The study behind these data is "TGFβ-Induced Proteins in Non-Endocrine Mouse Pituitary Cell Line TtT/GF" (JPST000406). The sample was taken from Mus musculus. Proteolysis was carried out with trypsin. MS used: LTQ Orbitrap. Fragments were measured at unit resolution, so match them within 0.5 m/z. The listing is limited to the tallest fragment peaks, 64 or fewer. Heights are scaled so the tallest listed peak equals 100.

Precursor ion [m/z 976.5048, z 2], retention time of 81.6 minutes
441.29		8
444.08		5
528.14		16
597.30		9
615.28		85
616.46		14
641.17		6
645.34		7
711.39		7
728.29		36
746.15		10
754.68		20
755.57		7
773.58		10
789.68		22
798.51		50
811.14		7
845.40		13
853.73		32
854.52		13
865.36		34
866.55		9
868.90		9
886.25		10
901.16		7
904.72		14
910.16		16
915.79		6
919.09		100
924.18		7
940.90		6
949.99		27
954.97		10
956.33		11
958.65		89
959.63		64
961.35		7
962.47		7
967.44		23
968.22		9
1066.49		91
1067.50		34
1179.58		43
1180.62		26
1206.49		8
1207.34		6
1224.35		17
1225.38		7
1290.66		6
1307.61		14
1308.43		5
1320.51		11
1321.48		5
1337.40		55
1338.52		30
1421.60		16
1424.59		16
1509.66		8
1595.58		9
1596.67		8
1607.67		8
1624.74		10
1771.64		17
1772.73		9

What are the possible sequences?
DLQSSNQLSNHISSLFR[Label:13C(6)] 99%

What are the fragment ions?
y3 at 441.29; y4 at 528.14; y5 at 615.28; y6 at 728.29; y7 at 865.36; y9 at 1066.49; y10 at 1179.58; y11 at 1307.61; y12 at 1421.60; y13(2+) at 754.68; y14 at 1595.58; y14(2+) at 798.51; y16(2+) at 919.09; b4 at 444.08; b8 at 886.25; b11 at 1224.35; b12 at 1337.40; b13 at 1424.59; b15 at 1624.74; b16 at 1771.64; y5-H2O at 597.30; y8-H2O at 961.35; y8-NH3 at 962.47; y11-NH3 at 1290.66; b9-NH3 at 956.33; b11-H2O at 1206.49; b12-NH3 at 1320.51; b15-NH3 at 1607.67; prec-H2O(2+) at 967.44; y5 M+1 at 616.46; y7 M+1 at 866.55; y9 M+1 at 1067.50; y10 M+1 at 1180.62; b11 M+1 at 1225.38; y11 M+1 at 1308.43; b12-NH3 M+1 at 1321.48; b12 M+1 at 1338.52; y14 M+1 at 1596.67; b16 M+1 at 1772.73

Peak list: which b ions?
b4, b8, b11, b12, b13, b15 and b16.

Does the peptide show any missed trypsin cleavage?
None were missed.

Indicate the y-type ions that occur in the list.
y3, y4, y5, y6, y7, y9, y10, y11, y12, y13, y14 and y16.

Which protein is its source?
Glucose-6-phosphate 1-dehydrogenase 2 (G6pd2, P97324), residues 176 to 192; number of other genes with the same peptide: 1.